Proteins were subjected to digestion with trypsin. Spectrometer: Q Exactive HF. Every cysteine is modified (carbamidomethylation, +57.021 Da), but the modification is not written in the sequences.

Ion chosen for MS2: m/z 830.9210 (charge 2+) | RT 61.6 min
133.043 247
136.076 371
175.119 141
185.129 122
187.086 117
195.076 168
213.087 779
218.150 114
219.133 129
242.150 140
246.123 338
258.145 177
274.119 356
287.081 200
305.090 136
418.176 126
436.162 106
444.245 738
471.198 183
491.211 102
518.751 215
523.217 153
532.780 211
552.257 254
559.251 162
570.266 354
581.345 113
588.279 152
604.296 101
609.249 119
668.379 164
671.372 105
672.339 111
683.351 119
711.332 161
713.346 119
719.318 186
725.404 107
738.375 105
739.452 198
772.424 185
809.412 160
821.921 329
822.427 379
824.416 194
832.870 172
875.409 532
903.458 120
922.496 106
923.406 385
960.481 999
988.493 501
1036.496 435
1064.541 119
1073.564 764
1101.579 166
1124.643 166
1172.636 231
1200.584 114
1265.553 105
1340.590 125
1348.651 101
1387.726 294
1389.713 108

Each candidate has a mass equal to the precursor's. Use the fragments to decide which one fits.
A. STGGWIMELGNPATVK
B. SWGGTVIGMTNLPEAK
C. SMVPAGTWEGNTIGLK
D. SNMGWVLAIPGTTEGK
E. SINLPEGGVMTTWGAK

B, namely SWGGTVIGMTNLPEAK. Matching the b and y ions to the spectrum gives 1 for A, 11 for B, 1 for C, 0 for D and 2 for E.

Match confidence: 0.99
Fragment ions:
- y2, 218.150
- a2, 246.123
- int. GTV, 258.145
- b2, 274.119
- y4, 444.245
- b5-H2O, 471.198
- b6-H2O, 570.266
- b6, 588.279
- y6, 671.372
- b7-H2O, 683.351
- y7, 772.424
- p-H2O++, 821.921
- p-H2O++ 13C, 822.427
- y8, 903.458
- y9, 960.481
- y10, 1073.564
- y11, 1172.636
- y14, 1387.726